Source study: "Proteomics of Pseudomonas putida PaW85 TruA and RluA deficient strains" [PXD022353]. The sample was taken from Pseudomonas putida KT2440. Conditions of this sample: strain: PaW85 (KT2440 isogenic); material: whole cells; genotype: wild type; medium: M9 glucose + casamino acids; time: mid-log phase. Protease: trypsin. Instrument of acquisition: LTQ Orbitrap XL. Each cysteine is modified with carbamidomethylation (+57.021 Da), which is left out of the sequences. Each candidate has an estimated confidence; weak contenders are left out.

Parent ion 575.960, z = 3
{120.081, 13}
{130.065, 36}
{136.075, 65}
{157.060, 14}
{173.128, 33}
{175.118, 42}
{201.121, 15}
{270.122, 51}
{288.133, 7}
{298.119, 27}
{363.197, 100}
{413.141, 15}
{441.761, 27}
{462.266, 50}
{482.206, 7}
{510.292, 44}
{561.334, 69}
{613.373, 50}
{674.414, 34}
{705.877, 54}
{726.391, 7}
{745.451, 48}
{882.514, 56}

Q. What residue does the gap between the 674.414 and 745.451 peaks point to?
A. Subtraction gives 71.037, which matches the residue mass of alanine (A) (71.037).

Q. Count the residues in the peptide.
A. It contains 14 residues.

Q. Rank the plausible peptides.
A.
1. EWDYLHHAIVTSVR 0.99

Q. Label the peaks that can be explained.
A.
  175.118 y1
  462.266 y4
  561.334 y5
  674.414 y6
  745.451 y7
  882.514 y8
  441.761 y8^2+
  510.292 y9^2+
  705.877 y12^2+
  298.119 b2-H2O
  413.141 b3-H2O
  482.206 b7-H2O^2+
  288.133 a2
  173.128 internal VT-CO
  201.121 internal VT
  136.075 imm Y

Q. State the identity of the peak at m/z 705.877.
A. For m/z 705.877, the assignment is y12^2+: the last 12 residues (DYLHHAIVTSVR), charge 2+.